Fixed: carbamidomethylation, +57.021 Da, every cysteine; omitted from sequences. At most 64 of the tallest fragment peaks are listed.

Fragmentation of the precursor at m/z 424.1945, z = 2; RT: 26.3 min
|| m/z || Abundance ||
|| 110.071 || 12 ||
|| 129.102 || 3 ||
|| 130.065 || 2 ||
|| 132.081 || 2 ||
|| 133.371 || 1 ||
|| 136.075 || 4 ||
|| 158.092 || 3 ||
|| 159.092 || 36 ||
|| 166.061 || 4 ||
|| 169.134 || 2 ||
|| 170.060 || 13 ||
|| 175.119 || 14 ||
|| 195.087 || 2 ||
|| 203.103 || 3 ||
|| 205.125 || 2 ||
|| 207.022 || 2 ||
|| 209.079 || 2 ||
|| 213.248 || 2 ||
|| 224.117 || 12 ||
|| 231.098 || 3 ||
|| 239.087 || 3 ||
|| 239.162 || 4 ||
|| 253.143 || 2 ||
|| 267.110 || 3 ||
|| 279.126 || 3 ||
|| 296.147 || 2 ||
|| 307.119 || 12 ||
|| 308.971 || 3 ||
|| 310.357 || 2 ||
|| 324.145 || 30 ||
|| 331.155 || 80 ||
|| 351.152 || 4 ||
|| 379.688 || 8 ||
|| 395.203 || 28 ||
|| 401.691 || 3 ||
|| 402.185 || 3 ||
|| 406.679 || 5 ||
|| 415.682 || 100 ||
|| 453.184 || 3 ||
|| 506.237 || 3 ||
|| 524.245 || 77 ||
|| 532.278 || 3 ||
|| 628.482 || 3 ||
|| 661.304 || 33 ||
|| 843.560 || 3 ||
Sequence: WHEGYR
Confidence: 90%
Calculated mass: 846.3773 Da; Precursor error: -3.3 ppm; Share of listed intensity explained: 79%; Cleavages seen: 4 of 5; From protein: CD44 antigen (CD44, P16070); Residues: 408-413; Taxon: Homo sapiens; Neutral mass: 846.374 Da
Ion assignments:
415.682	precursor-NH3 2+
331.155	y5 2+
524.245	y4
159.092	immonium W
661.304	y5
324.145	b2
395.203	y3
175.119	y1
110.071	immonium H
136.075	immonium Y
506.237	y4-H2O
453.184	b3
267.110	int HE
158.092	y1-NH3
296.147	a2

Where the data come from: The sample is from Homo sapiens. Protein digestion was performed with trypsin. Ions fragmented via HCD.